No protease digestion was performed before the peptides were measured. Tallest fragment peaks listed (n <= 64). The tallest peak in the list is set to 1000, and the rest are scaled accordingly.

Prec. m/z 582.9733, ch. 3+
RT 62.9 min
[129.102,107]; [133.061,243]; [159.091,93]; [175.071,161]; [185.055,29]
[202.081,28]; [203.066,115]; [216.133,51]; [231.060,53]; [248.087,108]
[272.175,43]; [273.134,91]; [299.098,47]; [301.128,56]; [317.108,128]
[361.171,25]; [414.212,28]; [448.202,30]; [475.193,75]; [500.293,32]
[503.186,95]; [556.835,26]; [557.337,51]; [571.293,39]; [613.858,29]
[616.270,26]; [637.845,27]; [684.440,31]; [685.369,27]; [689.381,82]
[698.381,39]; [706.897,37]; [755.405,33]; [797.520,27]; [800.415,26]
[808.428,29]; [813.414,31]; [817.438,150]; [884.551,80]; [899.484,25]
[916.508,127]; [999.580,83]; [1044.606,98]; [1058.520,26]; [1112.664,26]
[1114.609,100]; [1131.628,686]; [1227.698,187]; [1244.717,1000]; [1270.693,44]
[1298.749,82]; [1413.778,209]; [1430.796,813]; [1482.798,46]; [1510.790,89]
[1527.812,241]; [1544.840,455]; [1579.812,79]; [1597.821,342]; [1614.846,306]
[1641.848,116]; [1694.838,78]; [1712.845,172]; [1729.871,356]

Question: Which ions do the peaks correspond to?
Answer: 133.061 -> y1; 248.087 -> y2; 361.171 -> y3; 448.202 -> y4; 689.381 -> y6; 817.438 -> y7; 916.508 -> y8; 1044.606 -> y9; 1131.628 -> y10; 1244.717 -> y11; 1430.796 -> y12; 1544.840 -> y13; 203.066 -> b2; 317.108 -> b3; 503.186 -> b4; 616.270 -> b5; 1058.520 -> b9; 1614.846 -> b14; 231.060 -> y2-NH3; 800.415 -> y7-NH3; 899.484 -> y8-NH3; 1114.609 -> y10-NH3; 1227.698 -> y11-NH3; 613.858 -> y11-H2O 2+; 1413.778 -> y12-NH3; 706.897 -> y12-H2O 2+; 1527.812 -> y13-NH3; 185.055 -> b2-H2O; 299.098 -> b3-H2O; 1482.798 -> b13-NH3; 1597.821 -> b14-NH3; 175.071 -> a2; 475.193 -> a4; 202.081 -> internal SN; 216.133 -> internal SK; 273.134 -> internal NW-CO; 301.128 -> internal NW; 414.212 -> internal NWI; 159.091 -> imm. W

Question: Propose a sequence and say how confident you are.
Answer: DSNWISKVQKLSLDN
Estimated confidence: near certain

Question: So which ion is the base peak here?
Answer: m/z 1244.717: y11, the last 11 residues (ISKVQKLSLDN), charge 1+.

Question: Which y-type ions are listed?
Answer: y1, y2, y3, y4, y6, y7, y8, y9, y10, y11, y12 and y13.

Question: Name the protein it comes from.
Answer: Transferrin receptor protein 1 (TFRC, A0AAA9U1C1), residues 571 to 585.

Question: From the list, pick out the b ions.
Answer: b2, b3, b4, b5, b9 and b14.